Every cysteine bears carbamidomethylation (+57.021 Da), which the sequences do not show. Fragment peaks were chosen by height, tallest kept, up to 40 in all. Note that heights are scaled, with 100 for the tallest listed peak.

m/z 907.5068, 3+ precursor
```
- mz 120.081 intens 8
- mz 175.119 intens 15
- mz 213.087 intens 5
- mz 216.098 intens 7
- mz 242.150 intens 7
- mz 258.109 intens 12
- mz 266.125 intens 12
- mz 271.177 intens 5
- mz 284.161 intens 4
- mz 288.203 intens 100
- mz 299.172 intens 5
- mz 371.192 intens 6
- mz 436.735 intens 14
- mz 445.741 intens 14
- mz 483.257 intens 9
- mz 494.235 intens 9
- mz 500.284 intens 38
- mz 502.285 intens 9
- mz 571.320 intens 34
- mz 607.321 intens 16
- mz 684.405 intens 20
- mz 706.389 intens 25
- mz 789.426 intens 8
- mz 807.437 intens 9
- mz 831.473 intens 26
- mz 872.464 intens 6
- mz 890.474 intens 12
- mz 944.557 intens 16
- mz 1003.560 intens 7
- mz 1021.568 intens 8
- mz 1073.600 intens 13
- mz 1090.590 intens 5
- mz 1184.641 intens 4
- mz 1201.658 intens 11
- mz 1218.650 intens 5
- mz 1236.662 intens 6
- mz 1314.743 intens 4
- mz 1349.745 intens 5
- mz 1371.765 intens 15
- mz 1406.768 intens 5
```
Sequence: HQLDLVTTLSQLGLQELFLAPDLR
Confidence: very high, 99%
Elemental formula: C123H202N32O37 | Theoretical neutral mass: 2719.4909 Da | Intensity explained: 95% | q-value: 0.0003
Fragment annotation: 175.119: y1; 288.203: y2; 500.284: y4; 571.320: y5; 684.405: y6; 831.473: y7; 944.557: y8; 1073.600: y9; 1201.658: y10; 1314.743: y11; 1371.765: y12; 266.125: b2; 494.235: b4; 607.321: b5; 706.389: b6; 807.437: b7; 1021.568: b9; 1236.662: b11; 1349.745: b12; 1406.768: b13; 271.177: y2-NH3; 483.257: y4-NH3; 1184.641: y10-NH3; 789.426: b7-H2O; 890.474: b8-H2O; 445.741: b8-H2O++; 1003.560: b9-H2O; 502.285: b9-H2O++; 1090.590: b10-H2O; 1218.650: b11-H2O; 213.087: internal-PD; 216.098: internal-SQ; 242.150: internal-QL; 258.109: internal-QE; 299.172: internal-QLG; 371.192: internal-LQE; 120.081: imm. F

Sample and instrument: The proteins were cleaved with trypsin. For these measurements the instrument was Q Exactive and fragmentation was done by HCD.